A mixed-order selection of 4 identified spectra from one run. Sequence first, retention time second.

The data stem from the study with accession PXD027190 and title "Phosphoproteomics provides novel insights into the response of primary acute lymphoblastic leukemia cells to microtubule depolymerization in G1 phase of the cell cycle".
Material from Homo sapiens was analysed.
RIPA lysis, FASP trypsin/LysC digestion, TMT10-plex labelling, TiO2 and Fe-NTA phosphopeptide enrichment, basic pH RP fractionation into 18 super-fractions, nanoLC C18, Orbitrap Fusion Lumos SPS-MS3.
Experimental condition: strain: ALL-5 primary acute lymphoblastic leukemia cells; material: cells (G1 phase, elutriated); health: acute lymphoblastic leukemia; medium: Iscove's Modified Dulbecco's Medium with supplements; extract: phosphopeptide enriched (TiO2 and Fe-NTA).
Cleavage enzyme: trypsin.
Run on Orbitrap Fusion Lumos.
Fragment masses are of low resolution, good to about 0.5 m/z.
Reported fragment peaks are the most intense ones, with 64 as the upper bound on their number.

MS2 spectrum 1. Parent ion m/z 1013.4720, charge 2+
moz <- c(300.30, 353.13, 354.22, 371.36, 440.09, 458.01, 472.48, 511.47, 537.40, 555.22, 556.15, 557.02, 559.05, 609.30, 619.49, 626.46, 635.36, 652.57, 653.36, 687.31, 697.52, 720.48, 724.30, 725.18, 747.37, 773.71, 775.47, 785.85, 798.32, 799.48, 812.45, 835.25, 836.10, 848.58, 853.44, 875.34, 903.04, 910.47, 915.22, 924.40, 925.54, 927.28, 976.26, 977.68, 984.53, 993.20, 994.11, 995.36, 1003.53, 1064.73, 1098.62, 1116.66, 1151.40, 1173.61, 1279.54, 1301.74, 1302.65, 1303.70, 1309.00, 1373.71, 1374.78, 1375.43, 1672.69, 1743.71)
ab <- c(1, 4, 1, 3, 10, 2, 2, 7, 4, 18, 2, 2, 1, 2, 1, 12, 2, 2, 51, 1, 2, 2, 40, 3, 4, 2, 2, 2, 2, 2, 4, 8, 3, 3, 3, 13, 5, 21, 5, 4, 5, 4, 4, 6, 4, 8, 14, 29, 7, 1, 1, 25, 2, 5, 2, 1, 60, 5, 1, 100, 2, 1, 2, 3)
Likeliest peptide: [+229.1629]-LEFQQQLGEAPSDAS[+79.9663]P
P(correct): 0.99
Also possible: -
Fragment ions: 555.22 y6-H3PO4; 556.15 y5; 626.46 y7-H3PO4; 653.36 y6; 724.30 y7; 725.18 y7 iso1; 747.37 b4; 812.45 y9-H3PO4; 835.25 y8-H2O; 836.10 y8-H2O iso1; 875.34 b5; 910.47 y9; 925.54 y10-H3PO4; 1003.53 b6; 1098.62 b7-H2O; 1116.66 b7; 1151.40 y11; 1173.61 b8; 1279.54 y12; 1302.65 b9; 1303.70 b9 iso1; 1373.71 b10; 1374.78 b10 iso1; 1672.69 b13; 1743.71 b14
Eluted at 33.8 min

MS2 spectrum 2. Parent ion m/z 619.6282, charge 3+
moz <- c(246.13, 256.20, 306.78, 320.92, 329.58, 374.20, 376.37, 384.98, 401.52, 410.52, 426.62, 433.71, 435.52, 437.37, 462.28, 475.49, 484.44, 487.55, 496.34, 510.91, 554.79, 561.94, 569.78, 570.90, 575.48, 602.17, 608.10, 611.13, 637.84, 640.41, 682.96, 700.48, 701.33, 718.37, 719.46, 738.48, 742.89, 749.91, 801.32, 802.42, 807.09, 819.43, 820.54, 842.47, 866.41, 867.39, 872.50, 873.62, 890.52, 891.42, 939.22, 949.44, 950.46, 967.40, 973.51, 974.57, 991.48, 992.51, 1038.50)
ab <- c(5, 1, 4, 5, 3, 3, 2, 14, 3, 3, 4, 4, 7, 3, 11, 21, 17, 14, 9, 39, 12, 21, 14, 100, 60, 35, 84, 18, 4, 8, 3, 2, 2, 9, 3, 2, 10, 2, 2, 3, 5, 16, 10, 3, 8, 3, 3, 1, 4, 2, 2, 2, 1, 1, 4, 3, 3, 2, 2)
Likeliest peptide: [+229.1629]-NNS[+79.9663]LQTATENTQAR
P(correct): 0.99
Also possible: -
Fragment ions: 246.13 y2; 374.20 y3; 384.98 b5-H3PO4^2; 484.44 b6^2; 496.34 y9^2; 510.91 b7-H2O^2; 640.41 b4-H3PO4; 682.96 b10-H2O^2; 718.37 y6; 719.46 y6 iso1; 738.48 b4; 802.42 y7-NH3; 819.43 y7; 820.54 y7 iso1; 866.41 b5; 867.39 b5 iso1; 890.52 y8; 891.42 y8 iso1; 973.51 y9-H2O; 974.57 y9-H2O iso1; 991.48 y9; 992.51 y9 iso1; 1038.50 b7
Eluted at 16.4 min

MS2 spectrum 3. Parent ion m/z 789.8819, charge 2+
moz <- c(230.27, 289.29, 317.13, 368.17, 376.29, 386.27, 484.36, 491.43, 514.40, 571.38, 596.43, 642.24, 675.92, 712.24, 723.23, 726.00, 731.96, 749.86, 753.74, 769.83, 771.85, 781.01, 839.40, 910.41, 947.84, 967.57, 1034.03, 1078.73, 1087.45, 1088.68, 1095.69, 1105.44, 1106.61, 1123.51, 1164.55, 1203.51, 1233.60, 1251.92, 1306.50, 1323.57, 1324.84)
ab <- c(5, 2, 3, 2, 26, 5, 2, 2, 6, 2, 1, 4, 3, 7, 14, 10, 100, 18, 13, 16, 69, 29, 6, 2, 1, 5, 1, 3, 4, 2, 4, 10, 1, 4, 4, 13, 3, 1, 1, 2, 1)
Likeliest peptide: [+229.1629]-SS[+79.9663]QGASNFDK[+229.1629]
P(correct): 0.95
Also possible: -
Fragment ions: 289.29 a1; 317.13 b1; 376.29 y1; 386.27 b2-H3PO4; 514.40 b3-H3PO4; 571.38 b4-H3PO4; 642.24 b5-H3PO4; 723.23 b5-NH3; 781.01 precursor-H2O^2; 839.40 y5; 967.57 y7; 1095.69 y8; 1105.44 b9-H3PO4; 1106.61 b9-H3PO4 iso1; 1164.55 y9-H3PO4; 1203.51 b9
Eluted at 19.2 min

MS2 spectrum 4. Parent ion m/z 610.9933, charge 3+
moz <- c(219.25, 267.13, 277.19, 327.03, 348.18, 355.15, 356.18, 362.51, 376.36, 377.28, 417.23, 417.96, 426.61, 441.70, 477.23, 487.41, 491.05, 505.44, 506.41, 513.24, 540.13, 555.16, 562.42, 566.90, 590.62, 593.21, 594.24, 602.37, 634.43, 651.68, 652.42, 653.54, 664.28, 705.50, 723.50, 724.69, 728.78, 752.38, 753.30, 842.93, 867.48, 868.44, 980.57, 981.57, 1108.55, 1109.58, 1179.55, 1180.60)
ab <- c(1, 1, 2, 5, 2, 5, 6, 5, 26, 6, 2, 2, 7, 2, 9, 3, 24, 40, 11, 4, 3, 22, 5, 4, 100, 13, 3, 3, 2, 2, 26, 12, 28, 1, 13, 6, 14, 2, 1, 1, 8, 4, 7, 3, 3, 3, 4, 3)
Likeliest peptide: [+229.1629]-IS[+79.9663]LEDIQAFEK[+229.1629]
P(correct): 0.99
Also possible: -
Fragment ions: 362.51 y4^2; 376.36 y1; 377.28 y1 iso1; 426.61 y5^2; 487.41 y2-H2O; 491.05 b6^2; 505.44 y2; 506.41 y2 iso1; 555.16 b7^2; 590.62 b8^2; 634.43 y3-H2O; 652.42 y3; 653.54 y3 iso1; 664.28 b9^2; 723.50 y4; 724.69 y4 iso1; 728.78 b10^2; 752.38 b4; 753.30 b4 iso1; 867.48 b5; 868.44 b5 iso1; 980.57 b6; 981.57 b6 iso1; 1108.55 b7; 1109.58 b7 iso1; 1179.55 b8
Eluted at 38.4 min